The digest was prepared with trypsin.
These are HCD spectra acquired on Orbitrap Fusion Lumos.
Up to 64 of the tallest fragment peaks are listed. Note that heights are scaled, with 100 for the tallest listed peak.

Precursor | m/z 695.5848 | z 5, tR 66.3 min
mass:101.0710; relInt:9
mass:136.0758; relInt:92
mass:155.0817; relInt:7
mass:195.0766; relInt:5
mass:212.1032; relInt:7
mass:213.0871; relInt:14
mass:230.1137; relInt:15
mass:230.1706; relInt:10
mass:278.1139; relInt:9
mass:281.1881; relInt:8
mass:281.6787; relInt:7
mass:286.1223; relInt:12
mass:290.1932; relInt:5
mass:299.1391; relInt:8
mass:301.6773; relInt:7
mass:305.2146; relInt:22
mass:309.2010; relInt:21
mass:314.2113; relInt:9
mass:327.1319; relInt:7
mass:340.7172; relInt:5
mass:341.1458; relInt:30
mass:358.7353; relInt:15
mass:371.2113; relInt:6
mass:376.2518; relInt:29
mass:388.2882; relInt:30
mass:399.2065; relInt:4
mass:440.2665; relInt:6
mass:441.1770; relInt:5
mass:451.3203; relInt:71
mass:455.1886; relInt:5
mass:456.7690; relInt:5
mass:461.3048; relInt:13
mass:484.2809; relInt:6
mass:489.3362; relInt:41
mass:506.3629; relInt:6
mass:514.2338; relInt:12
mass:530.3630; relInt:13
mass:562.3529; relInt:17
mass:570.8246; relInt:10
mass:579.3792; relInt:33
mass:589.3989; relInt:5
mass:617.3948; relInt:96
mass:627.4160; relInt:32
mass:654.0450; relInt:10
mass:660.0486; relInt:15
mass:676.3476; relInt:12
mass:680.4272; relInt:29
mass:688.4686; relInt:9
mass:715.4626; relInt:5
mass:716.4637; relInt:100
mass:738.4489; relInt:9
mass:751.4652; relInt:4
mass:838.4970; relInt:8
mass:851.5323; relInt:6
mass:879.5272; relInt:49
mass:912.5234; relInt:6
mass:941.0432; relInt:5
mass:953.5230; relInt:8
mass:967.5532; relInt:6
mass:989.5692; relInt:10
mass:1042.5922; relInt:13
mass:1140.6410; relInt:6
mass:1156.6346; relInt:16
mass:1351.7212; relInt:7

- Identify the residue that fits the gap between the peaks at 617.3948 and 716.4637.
  They sit 99.0689 apart, and that matches valine (V) (residue mass 99.0684).

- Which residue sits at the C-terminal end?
  Lysine, written K.

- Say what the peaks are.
  y1 +K[TMTpro] 451.3203
y2 +Q 579.3792
y2^2 290.1932
y3 +T 680.4272
y3^2 340.7172
y4 +A 751.4652
y5 +S 838.4970
y6 +D 953.5230
y10 1351.7212
y12^2 +PK[TMTpro] 941.0432
y13^2 +P 989.5692
y13^3 660.0486
b1 +[TMTpro]-A 376.2518
b2 +I 489.3362
b3 +Q 617.3948
b4 +V 716.4637
b5 +Y 879.5272
b6 +Y 1042.5922
b7 +N 1156.6346
y2-NH3 562.3529
y2-NH3^2 281.6787
a3 589.3989
a4 688.4686
a5 851.5323
int. PG 155.0817
int. NP 212.1032
int. PD 213.0871
int. TQ 230.1137
int. YN 278.1139
int. PGM 286.1223
int. YY-CO 299.1391
int. YY 327.1319
int. PDQ 341.1458
int. PGMI 399.2065
int. YYN 441.1770
int. NPDQ 455.1886
int. PGMID 514.2338
int. PK[TMTpro] 530.3630
int. PPK[TMTpro] 627.4160
int. PDQPPK[TMTpro] 967.5532
imm(Q) 101.0710
imm(Y) 136.0758
tag ion 305.2146

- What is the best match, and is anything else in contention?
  {"[TMTpro]-AIQVYYNPDQPPK[TMTpro]PGMIDSATQK[TMTpro]": "almost certain"}

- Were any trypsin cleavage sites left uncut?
  Count: 0.

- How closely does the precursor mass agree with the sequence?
  Error +0.9 ppm vs. calculated m/z 695.5842.